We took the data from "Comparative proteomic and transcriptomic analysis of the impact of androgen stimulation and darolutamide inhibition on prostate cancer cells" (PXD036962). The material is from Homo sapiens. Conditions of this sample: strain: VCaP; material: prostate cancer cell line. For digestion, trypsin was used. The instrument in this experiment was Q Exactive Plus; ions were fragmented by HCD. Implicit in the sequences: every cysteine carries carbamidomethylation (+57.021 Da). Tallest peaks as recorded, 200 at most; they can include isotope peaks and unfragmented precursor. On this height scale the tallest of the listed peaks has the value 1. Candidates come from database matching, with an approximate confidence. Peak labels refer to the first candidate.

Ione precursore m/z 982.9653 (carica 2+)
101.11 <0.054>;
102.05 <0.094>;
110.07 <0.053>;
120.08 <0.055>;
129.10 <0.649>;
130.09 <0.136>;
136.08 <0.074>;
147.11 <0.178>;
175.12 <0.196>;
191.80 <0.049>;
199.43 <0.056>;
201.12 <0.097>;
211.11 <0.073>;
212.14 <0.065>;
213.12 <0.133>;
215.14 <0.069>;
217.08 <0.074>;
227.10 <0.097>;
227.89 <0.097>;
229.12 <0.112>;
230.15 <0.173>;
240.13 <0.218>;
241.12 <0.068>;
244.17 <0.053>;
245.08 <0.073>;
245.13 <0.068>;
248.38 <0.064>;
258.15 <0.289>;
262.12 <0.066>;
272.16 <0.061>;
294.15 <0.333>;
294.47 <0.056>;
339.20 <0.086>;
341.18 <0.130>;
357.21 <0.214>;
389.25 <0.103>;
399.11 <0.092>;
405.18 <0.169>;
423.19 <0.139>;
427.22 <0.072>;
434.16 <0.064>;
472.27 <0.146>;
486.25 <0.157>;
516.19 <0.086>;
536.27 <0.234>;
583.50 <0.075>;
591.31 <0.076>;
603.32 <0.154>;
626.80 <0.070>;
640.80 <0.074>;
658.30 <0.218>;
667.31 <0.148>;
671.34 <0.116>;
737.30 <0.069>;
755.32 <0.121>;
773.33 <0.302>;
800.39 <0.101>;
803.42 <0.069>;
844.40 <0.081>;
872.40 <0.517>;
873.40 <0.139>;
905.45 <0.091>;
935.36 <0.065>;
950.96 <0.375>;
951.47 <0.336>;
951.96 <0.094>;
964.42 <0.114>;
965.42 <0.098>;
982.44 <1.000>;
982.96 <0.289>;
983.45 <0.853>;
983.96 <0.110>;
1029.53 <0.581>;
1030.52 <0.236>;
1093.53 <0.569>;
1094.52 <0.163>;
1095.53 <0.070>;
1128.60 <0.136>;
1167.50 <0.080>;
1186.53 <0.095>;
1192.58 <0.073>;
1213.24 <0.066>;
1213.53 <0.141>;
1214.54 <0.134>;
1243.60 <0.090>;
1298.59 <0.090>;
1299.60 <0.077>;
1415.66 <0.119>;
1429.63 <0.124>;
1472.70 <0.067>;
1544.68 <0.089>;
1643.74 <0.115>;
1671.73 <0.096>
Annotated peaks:
mz,ion
101.11,a(1)
102.05,imm E
129.10,y(1)-H2O
130.09,y(1)-NH3
147.11,y(1)
201.12,SI internal
211.11,EV-H2O internal
217.08,ES internal
227.10,PE internal
229.12,EV internal
230.15,a(2)
240.13,b(2)-H2O
241.12,b(2)-NH3
245.13,IM internal
258.15,b(2)
294.15,y(2)
339.20,b(3)-H2O
357.21,b(3)
405.18,y(3)-H2O
423.19,y(3)
427.22,PESI internal
472.27,y(4)-CH4SO
486.25,b(4)
536.27,y(4)
603.32,y(5)-CH4SO
640.80,b(12)-H2O++
658.30,b(6)
667.31,y(5)
671.34,PESIML internal
755.32,b(7)-H2O
773.33,b(7)
844.40,a(8)
872.40,b(8)
873.40,b(8) M+1
950.96,precursor-CH4SO++
951.47,precursor-CH4SO++ M+1
951.96,precursor-CH4SO++ M+2
982.96,precursor++
1029.53,y(9)-CH4SO
1030.52,y(9)-CH4SO M+1
1093.53,y(9)
1128.60,y(10)-CH4SO
1167.50,b(11)-H2O
1192.58,y(10)
1298.59,b(12)
1299.60,b(12) M+1
1429.63,b(13)
Match: KEVEGDDVPESIMLEM(+15.99)K
Conf.: near certain
Modified residues: oxidation on M16
Elemental formula: C82H137N19O32S2
Mass error: +2.1 ppm
Share of listed intensity explained: 61%
Bonds covered: 11 of 16
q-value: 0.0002